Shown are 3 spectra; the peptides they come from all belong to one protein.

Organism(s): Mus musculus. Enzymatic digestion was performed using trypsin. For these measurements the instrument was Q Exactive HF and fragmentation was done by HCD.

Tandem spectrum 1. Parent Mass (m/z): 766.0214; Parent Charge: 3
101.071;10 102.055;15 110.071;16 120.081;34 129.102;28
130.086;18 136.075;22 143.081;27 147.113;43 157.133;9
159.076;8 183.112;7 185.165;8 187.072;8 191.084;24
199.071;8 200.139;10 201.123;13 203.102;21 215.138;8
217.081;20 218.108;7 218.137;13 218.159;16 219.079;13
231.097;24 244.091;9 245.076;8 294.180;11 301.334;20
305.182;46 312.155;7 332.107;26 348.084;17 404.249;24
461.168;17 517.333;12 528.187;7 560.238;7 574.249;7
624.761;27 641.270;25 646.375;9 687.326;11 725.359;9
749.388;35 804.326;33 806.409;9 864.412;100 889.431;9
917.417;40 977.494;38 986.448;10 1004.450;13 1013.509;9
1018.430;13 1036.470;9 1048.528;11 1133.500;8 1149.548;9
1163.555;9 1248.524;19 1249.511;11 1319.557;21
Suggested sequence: TEGCHLYLSEDALDCEIVSAK (99%)
Fragment matches: 102.055 imm(E); 110.071 imm(H); 129.102 y1-18; 130.086 y1-17; 136.075 imm(Y); 147.113 y1; 159.076 SA internal; 187.072 EG internal; 199.071 SE-18 internal; 200.139 y2-18; 201.123 y2-17; 203.102 a2; 217.081 SE internal; 231.097 b2; 245.076 ED internal; 305.182 y3; 332.107 SED internal; 348.084 DCE internal; 404.249 y4; 461.168 LDCE internal; 517.333 y5; 528.187 b5; 624.761 b11^2+; 641.270 b6; 646.375 y6; 749.388 y7; 804.326 b7; 864.412 y8; 917.417 b8; 977.494 y9; 986.448 b9-18; 1004.450 b9; 1048.528 y10; 1133.500 b10; 1163.555 y11; 1248.524 b11; 1319.557 b12

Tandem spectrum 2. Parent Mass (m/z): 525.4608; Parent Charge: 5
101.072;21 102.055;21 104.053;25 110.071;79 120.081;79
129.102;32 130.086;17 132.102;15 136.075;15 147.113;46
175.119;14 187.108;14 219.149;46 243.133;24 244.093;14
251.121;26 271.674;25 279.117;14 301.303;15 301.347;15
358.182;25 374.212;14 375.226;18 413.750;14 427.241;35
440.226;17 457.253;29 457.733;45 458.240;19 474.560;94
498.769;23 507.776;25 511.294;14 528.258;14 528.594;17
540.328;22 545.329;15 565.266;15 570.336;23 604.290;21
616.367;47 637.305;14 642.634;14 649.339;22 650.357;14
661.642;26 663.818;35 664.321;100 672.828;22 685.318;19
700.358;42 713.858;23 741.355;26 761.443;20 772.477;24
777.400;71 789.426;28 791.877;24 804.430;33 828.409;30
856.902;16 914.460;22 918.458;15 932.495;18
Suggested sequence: NSRVLAGDVETHAEMVHGAFQAQR (99%)
Fragment matches: 101.072 imm(Q); 102.055 imm(E); 104.053 imm(M); 110.071 imm(H); 120.081 imm(F); 175.119 y1; 244.093 AGD internal; 358.182 b3; 374.212 y3; 440.226 b4-17; 457.253 b4; 457.733 y8^2+; 528.258 y14^3+; 528.594 y14^3+ 13C; 570.336 b5; 604.290 y16^3+; 637.305 y11^2+; 642.634 y17^3+; 649.339 y5; 661.642 y18^3+; 663.818 y12-18^2+; 664.321 y12-17^2+; 672.828 y12^2+; 685.318 y19^3+; 741.355 y13^2+; 777.400 y7; 791.877 y14^2+; 914.460 y8
Apparently also in the isolation window: RAAQLCGAGMAAVVEK (3+, m/z 525.61): 147.113 y1; 375.226 y3; 427.241 b4; 540.328 b5; 545.329 y5; 616.367 y6; 700.358 b7; 804.430 y8; 828.409 b9

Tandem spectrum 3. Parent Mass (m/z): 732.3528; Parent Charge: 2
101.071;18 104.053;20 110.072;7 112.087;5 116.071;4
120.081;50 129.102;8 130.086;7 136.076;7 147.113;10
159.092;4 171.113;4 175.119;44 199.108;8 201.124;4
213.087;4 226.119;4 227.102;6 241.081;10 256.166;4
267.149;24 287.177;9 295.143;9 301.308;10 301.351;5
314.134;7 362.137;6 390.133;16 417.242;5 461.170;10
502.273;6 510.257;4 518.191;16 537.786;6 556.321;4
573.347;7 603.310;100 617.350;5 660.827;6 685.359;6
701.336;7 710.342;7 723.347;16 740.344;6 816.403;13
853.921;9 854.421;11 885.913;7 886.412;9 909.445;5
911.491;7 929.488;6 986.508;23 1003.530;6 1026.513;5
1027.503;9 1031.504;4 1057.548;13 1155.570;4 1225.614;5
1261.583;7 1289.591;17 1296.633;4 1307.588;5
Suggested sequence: (ac)-TDMAGLMERLER (99%)
Fragment matches: 104.053 imm(M); 112.087 imm(R-17); 116.071 a1; 171.113 GL internal; 175.119 y1; 241.081 b2-18; 362.137 a3; 390.133 b3; 417.242 y3; 461.170 b4; 502.273 y8^2+; 518.191 b5; 537.786 y9^2+; 556.321 y4-17; 573.347 y4; 603.310 y10^2+; 660.827 y11^2+; 685.359 y5-17; 723.347 precursor-18^2+; 816.403 y6-17; 929.488 y7-17; 986.508 y8-17; 1003.530 y8; 1057.548 y9-17; 1261.583 a11; 1289.591 b11

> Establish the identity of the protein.
Adenylyl cyclase-associated protein 2 (Cap2, Q9CYT6).

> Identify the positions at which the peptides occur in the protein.
TDMAGLMERLER (2-13), NSRVLAGDVETHAEMVHGAFQAQR (63-86), TEGCHLYLSEDALDCEIVSAK (415-435).

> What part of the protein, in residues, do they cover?
12% coverage, from 57 of 476 residues.